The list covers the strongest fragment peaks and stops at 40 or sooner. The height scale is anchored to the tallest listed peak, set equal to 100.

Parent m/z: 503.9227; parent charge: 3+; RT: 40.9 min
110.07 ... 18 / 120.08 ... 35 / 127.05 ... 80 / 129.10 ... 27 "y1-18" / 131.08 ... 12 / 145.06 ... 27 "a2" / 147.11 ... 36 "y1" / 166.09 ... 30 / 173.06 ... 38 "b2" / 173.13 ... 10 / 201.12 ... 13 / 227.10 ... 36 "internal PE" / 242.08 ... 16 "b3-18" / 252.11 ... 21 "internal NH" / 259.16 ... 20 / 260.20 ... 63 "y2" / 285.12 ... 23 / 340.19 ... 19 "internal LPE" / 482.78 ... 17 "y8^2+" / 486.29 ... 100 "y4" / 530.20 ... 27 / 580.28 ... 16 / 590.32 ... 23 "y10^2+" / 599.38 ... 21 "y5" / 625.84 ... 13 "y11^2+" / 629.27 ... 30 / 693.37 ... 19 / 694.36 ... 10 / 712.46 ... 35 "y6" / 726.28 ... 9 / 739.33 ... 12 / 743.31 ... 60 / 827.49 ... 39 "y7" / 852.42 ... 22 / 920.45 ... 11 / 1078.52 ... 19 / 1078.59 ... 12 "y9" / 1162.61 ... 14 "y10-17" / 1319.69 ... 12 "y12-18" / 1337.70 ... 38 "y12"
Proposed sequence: GDSATNHN[Deamidated]LLPEIK (secure)
PTMs: deamidation on N8
Monoisotopic mass: 1508.7471 Da
Explained intensity: 56%
Backbone bonds with an ion: 11 of 13
Source protein: calcium/calmodulin-dependent protein kinase (SMACR_04619, A0A8S9A796)
Species: Sordaria macrospora
Observed mass: 1508.746 Da

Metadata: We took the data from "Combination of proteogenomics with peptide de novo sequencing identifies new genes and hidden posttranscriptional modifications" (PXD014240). The analysed material came from Sordaria macrospora. The peptides come from proteins digested with trypsin.